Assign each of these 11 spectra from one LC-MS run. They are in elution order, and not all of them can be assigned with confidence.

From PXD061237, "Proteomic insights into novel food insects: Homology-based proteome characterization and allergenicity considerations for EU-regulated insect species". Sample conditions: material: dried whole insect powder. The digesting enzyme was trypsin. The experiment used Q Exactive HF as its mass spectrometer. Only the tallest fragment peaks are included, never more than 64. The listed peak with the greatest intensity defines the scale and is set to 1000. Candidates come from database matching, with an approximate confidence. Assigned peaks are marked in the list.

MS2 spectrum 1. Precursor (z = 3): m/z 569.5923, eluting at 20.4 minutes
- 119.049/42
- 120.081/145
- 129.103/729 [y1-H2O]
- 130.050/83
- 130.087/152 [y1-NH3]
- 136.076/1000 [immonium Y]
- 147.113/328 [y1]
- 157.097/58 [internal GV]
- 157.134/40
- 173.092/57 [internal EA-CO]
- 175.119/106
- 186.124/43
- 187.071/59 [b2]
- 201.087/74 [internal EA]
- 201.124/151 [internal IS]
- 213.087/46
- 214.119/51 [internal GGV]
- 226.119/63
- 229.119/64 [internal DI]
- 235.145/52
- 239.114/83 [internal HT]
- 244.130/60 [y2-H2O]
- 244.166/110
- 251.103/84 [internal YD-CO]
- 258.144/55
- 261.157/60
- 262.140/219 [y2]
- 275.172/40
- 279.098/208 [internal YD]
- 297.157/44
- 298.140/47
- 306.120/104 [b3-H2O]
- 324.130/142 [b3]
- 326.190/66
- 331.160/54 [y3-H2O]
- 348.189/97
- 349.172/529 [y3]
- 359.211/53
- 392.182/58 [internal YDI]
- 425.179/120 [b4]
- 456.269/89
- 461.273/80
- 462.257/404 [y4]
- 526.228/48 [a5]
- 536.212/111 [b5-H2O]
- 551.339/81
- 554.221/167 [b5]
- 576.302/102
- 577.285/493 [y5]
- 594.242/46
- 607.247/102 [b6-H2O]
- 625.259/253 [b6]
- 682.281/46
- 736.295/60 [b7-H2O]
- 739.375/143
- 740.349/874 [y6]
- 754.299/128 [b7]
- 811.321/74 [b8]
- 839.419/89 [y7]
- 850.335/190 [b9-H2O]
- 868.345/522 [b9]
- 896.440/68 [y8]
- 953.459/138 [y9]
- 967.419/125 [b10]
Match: GEHTEAEGGVYDISN[Deamidated]K
Confidence: 0.95
Theoretical neutral mass: 1705.7431 Da; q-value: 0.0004; Residues whose order the peaks leave open: G1-E2

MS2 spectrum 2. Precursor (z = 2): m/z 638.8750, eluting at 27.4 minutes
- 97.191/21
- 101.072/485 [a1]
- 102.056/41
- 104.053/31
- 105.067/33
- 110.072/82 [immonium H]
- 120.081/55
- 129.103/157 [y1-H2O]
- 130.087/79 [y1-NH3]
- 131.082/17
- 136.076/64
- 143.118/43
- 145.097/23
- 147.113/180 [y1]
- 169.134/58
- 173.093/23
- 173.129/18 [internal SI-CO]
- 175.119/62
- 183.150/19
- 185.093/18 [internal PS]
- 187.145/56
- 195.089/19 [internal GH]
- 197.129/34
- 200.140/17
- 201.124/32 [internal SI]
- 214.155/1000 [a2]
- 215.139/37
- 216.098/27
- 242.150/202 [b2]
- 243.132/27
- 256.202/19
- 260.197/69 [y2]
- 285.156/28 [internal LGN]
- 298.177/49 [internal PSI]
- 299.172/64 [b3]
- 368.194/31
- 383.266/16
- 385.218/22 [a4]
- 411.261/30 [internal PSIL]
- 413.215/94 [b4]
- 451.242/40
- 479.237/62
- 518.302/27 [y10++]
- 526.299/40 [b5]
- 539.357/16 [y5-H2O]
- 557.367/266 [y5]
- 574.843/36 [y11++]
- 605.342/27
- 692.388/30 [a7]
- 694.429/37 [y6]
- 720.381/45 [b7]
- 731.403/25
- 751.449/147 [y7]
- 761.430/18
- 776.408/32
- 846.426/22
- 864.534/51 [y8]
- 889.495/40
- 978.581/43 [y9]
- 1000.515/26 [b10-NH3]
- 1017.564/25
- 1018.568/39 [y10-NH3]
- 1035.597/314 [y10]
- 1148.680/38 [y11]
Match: [Carbamidomethyl]-ALGNIGHPSILK
Confidence: 0.85
Theoretical neutral mass: 1275.7299 Da; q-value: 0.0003; Residues whose order the peaks leave open: P8-I10

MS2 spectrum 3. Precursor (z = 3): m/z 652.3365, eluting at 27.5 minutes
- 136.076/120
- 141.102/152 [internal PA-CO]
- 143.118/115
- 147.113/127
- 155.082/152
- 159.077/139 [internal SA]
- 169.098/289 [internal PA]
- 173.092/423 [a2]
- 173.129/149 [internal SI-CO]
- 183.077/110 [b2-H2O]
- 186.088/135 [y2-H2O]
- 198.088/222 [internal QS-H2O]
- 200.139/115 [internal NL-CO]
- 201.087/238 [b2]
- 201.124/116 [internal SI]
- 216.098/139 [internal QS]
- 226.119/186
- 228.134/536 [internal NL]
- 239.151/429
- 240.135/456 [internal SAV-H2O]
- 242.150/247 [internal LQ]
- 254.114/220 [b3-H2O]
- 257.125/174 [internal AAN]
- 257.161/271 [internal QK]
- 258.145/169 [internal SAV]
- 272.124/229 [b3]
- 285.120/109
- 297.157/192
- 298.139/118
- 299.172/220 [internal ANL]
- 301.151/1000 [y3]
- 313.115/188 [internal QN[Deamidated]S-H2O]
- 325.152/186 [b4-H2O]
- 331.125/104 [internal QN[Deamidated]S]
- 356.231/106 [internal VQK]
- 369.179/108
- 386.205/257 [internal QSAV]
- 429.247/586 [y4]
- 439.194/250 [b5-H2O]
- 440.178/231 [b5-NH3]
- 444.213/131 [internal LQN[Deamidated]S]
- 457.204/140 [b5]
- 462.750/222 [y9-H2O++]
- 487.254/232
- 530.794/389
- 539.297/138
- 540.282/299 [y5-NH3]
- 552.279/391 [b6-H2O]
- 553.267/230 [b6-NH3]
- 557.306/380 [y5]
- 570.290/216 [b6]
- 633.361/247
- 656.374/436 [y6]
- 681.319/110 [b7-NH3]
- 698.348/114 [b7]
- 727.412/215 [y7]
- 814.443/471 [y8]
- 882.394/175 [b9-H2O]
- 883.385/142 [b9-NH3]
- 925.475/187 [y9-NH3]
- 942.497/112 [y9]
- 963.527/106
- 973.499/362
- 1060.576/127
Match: EAAANLQN[Deamidated]SIQSAVQKPAN
Confidence: 0.75
Alternative assignments: EAAANLQ[Deamidated]NSIQSAVQKPAN (prob. 0.10); EAAANLQNSIQSAVQKPAN with an M+1 precursor (prob. 0.05)

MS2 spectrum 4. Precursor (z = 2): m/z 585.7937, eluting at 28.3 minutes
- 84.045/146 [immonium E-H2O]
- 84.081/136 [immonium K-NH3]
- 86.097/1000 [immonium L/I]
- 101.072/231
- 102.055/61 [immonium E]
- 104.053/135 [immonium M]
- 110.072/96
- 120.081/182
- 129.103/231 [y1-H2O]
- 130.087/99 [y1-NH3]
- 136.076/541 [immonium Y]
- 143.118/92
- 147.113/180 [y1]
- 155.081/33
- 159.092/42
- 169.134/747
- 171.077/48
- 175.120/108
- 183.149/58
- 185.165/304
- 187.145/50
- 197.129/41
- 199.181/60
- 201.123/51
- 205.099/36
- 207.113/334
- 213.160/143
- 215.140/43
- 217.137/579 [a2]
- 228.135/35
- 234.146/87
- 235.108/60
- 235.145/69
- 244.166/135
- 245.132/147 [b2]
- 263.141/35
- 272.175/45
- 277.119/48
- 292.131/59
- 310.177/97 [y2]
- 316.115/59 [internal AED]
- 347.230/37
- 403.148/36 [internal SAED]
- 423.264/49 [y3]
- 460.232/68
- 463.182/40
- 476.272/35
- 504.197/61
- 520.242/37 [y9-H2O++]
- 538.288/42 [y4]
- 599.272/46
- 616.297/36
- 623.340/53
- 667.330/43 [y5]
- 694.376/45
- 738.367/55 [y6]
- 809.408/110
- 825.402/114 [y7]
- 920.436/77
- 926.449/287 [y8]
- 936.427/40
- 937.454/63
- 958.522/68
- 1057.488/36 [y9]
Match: LMTSAEDLYK
Confidence: 0.99
Theoretical neutral mass: 1169.5638 Da; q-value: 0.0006; Residues whose order the peaks leave open: none

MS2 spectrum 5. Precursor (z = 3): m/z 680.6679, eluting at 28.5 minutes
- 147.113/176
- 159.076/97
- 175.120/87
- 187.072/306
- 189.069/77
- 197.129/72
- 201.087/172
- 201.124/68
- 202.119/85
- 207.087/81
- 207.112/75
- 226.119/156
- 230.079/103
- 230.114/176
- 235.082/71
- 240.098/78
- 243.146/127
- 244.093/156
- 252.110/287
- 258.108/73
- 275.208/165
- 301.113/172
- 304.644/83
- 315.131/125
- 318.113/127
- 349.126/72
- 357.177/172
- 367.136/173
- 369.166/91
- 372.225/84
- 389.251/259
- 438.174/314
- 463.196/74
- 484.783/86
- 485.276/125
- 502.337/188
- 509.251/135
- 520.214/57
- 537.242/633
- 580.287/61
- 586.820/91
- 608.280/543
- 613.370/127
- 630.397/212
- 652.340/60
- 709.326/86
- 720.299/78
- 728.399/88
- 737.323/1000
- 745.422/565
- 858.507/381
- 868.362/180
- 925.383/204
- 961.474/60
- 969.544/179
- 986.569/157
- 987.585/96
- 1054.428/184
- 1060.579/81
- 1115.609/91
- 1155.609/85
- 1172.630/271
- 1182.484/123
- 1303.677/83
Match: unassigned

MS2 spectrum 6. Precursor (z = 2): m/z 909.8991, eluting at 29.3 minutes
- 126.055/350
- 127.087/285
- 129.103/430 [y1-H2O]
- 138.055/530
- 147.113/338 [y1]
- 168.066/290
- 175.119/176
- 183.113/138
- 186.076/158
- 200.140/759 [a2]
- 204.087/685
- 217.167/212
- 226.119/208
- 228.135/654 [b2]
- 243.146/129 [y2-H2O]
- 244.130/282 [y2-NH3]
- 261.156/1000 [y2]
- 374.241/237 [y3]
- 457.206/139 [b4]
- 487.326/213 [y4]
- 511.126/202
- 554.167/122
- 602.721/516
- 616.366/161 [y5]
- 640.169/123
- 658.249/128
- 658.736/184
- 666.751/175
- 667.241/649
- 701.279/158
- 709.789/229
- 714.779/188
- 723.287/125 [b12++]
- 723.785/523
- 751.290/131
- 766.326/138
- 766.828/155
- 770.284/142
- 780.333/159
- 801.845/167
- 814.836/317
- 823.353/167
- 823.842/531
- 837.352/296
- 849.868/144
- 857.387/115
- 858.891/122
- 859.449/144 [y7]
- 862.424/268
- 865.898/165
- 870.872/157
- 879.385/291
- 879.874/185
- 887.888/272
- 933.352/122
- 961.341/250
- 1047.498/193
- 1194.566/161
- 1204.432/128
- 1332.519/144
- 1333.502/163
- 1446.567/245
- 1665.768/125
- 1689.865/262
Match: NLNDEIAHQDELINK + an iron(III) ion in place of three protons (+52.911 Da) (site open)
Confidence: 0.90

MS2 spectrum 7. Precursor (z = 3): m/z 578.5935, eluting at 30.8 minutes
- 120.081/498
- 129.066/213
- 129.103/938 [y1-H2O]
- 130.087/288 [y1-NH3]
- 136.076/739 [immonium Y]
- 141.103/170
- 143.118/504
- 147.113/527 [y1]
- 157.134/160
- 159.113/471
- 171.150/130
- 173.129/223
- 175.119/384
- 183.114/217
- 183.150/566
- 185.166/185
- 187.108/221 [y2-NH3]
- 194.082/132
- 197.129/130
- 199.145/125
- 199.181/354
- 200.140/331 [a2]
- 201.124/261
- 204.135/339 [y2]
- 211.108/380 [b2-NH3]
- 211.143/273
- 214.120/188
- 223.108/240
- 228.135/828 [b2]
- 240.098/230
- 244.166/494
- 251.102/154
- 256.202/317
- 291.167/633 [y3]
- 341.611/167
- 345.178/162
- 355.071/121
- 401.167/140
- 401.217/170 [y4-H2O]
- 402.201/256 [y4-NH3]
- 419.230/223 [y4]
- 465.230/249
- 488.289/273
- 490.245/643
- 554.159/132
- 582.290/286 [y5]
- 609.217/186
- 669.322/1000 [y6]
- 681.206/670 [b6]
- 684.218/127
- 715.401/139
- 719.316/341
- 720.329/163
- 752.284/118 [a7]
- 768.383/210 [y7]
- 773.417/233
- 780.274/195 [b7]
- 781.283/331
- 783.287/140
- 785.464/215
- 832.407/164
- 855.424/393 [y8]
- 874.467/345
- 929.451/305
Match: VQVGEDVVSVSYQSGK with an iron(III) ion in place of three protons (+52.911 Da) (unlocalised)
Confidence: 0.90

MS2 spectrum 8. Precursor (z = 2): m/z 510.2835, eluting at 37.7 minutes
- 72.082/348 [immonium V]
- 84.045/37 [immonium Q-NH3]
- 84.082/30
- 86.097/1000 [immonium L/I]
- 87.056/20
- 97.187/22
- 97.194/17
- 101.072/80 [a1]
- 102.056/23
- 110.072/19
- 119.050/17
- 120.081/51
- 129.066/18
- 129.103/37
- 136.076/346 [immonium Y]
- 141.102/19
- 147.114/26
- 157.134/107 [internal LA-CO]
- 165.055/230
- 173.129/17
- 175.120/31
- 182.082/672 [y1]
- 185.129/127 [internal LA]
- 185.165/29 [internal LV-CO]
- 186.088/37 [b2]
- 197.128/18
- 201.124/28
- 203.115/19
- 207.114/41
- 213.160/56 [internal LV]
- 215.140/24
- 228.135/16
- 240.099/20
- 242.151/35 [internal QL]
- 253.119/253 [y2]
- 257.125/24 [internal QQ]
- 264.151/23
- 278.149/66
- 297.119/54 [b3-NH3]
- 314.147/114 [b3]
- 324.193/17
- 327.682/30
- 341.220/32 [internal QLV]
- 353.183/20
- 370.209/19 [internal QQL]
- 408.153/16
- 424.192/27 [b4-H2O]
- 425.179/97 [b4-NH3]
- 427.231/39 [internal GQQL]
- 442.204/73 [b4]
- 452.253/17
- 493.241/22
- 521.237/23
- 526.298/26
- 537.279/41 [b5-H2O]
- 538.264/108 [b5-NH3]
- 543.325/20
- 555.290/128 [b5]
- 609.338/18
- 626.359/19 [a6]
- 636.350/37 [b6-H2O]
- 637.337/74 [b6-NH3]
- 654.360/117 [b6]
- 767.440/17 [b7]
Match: QGQQLVLAY
Confidence: 0.99
Theoretical neutral mass: 1018.5447 Da; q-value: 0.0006; Residues whose order the peaks leave open: Q1-G2

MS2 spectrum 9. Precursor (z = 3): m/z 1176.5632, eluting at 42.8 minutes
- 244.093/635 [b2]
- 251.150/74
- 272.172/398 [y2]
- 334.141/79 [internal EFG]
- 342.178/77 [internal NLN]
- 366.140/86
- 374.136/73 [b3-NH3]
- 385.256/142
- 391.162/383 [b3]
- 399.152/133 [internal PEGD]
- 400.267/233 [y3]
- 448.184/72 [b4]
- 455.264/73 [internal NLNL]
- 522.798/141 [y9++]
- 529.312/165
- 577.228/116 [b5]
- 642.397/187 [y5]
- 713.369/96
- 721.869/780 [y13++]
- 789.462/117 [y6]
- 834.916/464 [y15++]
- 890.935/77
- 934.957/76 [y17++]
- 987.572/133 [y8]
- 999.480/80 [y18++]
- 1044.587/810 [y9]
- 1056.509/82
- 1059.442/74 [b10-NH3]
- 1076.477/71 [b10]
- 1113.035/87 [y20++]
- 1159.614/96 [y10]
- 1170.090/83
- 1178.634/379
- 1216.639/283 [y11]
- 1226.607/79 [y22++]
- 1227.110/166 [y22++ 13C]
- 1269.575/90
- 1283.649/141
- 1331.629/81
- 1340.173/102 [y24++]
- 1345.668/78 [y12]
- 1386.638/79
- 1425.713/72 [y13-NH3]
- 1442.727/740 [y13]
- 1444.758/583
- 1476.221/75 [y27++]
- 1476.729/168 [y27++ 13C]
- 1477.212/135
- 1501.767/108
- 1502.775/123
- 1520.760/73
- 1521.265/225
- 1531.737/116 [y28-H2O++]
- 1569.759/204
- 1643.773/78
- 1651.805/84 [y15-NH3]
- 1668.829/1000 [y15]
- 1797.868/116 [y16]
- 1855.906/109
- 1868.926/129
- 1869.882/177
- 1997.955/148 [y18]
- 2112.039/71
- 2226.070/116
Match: NEFGESNANLNLNIEAEPEPEGDGPTFVE[Methyl]KPR
Confidence: 0.55

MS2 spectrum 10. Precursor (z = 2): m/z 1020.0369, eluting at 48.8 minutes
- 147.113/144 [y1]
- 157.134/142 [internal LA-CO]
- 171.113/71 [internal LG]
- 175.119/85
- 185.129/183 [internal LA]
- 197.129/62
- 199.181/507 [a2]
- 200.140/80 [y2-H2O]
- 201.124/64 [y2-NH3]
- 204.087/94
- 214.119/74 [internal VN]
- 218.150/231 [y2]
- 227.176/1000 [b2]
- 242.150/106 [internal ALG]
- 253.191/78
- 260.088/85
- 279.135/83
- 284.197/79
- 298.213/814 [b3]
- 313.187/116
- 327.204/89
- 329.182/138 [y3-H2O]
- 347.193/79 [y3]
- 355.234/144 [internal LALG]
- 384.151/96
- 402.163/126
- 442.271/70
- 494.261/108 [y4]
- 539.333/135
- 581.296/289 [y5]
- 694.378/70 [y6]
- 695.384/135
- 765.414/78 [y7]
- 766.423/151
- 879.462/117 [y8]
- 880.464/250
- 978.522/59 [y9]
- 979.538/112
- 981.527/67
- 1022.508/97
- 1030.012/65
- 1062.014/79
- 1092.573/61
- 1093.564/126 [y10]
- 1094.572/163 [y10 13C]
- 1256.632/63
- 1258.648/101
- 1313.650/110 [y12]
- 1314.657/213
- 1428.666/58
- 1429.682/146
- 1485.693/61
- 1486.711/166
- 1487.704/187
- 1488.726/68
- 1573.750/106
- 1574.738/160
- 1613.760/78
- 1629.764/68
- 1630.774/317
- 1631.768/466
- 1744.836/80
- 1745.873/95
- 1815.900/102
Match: LLALGSGNGYN[Deamidated]VNALSFEAK
Confidence: 0.70
Alternative assignments: LLALGSGNGYNVNALSFEAK with an M+1 precursor (prob. 0.15); LLALGSGN[Deamidated]GYNVNALSFEAK (prob. 0.05)

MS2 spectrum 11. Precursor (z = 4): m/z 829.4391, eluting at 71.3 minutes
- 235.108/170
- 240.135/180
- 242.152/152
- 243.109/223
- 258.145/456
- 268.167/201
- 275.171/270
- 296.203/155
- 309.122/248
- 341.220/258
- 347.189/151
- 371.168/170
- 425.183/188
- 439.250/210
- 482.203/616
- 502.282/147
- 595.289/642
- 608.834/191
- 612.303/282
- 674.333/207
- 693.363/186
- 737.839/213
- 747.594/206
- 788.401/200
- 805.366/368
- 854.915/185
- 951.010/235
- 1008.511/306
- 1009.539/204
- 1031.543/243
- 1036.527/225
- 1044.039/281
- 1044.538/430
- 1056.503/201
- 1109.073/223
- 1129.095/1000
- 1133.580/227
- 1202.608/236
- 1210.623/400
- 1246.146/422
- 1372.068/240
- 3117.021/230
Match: unidentified